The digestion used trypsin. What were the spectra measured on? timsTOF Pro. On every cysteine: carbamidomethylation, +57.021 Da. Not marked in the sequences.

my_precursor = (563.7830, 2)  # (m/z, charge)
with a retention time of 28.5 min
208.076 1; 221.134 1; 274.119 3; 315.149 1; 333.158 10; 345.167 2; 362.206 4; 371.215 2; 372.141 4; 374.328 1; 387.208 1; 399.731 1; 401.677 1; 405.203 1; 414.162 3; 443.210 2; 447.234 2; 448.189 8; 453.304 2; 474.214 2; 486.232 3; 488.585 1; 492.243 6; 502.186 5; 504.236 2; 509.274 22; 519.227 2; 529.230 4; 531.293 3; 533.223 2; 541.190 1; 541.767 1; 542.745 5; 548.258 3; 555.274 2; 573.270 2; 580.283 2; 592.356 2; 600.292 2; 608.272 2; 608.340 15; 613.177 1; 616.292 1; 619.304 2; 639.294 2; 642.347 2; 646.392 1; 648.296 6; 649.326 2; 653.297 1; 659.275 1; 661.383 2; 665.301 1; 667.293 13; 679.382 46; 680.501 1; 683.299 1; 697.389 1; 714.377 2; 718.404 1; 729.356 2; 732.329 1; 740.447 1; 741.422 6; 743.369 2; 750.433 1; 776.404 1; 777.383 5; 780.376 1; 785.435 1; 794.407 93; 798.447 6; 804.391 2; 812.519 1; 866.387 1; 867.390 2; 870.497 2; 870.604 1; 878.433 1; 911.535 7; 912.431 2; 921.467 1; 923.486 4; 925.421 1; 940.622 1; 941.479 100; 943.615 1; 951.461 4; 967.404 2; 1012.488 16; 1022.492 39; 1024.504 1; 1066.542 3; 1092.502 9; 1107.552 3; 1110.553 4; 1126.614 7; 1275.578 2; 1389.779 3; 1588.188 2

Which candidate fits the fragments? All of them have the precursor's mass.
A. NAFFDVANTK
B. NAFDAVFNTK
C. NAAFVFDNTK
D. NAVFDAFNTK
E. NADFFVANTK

Best fit: B
b and y ions matched in the spectrum: 4 for A, 9 for B, 2 for C, 3 for D and 4 for E.

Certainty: 99%
Explained peaks: {"b3-H2O": 315.149, "b3": 333.158, "y3": 362.206, "b4": 448.189, "y4-NH3": 492.243, "y4": 509.274, "b5": 519.227, "precursor-NH3++": 555.274, "b6-H2O": 600.292, "y5": 608.340, "y6": 679.382, "y7-H2O": 776.404, "y7-NH3": 777.383, "y7": 794.407, "y8": 941.479}